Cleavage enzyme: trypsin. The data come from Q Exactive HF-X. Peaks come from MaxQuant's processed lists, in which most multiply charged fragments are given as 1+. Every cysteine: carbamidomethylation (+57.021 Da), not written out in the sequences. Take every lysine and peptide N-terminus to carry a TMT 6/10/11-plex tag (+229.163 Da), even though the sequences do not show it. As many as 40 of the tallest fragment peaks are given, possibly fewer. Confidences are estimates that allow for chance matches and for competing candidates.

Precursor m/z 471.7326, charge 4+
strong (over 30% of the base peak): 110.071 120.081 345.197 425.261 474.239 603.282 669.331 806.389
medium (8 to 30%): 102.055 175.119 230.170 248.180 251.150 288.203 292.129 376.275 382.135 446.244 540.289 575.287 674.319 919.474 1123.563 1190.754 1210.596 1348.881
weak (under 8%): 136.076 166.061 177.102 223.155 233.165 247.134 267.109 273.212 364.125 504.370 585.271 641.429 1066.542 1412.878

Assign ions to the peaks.
y1 (175.119) | y2 (288.203) | y3 (425.261) | y4 (540.289) | y5 (669.331) | y6 (806.389) | y7 (919.474) | y8 (1066.542) | y9 (1123.563) | y10 (1210.596) | b1 (345.197) | b2 (474.239) | b3 (603.282) | b4 (674.319) | b3-H2O (585.271) | a2 (446.244) | a3 (575.287) | int(IH-CO) (223.155) | int(IH) (251.150) | int(HE) (267.109) | int(SGF) (292.129) | int(HED-H2O) (364.125) | int(HED) (382.135) | imm(E) (102.055) | imm(H) (110.071) | imm(F) (120.081) | tag ion (230.170)

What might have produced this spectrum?
DEEASGFIHEDHLR, confident, 99%